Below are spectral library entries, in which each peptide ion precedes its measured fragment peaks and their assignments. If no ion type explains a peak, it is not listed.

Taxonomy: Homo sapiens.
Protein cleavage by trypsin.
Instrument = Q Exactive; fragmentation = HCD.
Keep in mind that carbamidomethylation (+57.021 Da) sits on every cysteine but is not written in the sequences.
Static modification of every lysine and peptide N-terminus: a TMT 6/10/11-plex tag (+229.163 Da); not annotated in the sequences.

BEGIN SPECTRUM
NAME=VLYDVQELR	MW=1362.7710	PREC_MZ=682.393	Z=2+
Ion m/z;height %;assignment
101.071;16.3;imm. Q
102.055;7.7;imm. E
112.087;7.6;imm. R-NH3
136.076;10.6;imm. Y
158.092;18.4;y1-NH3
175.119;63.5;y1
228.134;6.9;internal VQ
230.170;100.0;cleaved tag
258.110;9.1;internal QE
271.176;14.7;y2-NH3
288.203;60.4;y2
301.243;41.9;a1
329.238;54.9;b1
392.181;8.1;internal LYD
442.323;37.9;b2
605.388;15.5;b3
644.370;88.6;y5
720.413;98.6;b4
759.398;10.8;y6
819.483;31.2;b5
922.466;20.3;y7
947.541;22.0;b6
1035.547;38.8;y8
1076.584;21.7;b7
END SPECTRUM
Match confidence: 0.99